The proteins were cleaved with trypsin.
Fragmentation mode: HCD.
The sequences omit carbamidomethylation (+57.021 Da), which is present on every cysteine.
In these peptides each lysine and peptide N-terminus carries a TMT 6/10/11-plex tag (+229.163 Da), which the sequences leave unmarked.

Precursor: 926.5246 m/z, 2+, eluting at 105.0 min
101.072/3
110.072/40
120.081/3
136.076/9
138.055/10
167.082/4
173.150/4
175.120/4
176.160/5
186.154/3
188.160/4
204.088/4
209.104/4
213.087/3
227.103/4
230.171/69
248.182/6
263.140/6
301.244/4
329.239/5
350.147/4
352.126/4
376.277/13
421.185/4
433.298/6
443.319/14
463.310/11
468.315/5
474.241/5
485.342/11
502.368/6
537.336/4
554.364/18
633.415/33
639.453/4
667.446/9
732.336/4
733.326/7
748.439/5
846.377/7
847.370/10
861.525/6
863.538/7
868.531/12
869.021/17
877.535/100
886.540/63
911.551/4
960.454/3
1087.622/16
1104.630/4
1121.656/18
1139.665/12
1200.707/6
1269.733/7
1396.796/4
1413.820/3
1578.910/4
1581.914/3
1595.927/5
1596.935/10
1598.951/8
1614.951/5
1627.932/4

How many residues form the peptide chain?
It contains 12 residues.

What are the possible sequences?
1. VRS[Phospho]LPEIDGLSK [secure]

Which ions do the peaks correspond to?
y1 at 376.277, y2 at 463.310, y4 at 633.415, y5 at 748.439, y6 at 861.525, y8 at 1087.622, y9 at 1200.707, b1 at 329.239, b2 at 485.342, y10-H3PO4 at 1269.733, b2-NH3 at 468.315, b3-H3PO4 at 554.364, b4-H3PO4 at 667.446, b8-H3PO4 at 1121.656, a1 at 301.244, precursor-H3PO4++ at 877.535, whole tag at 230.171

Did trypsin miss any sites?
missed=1; after R2.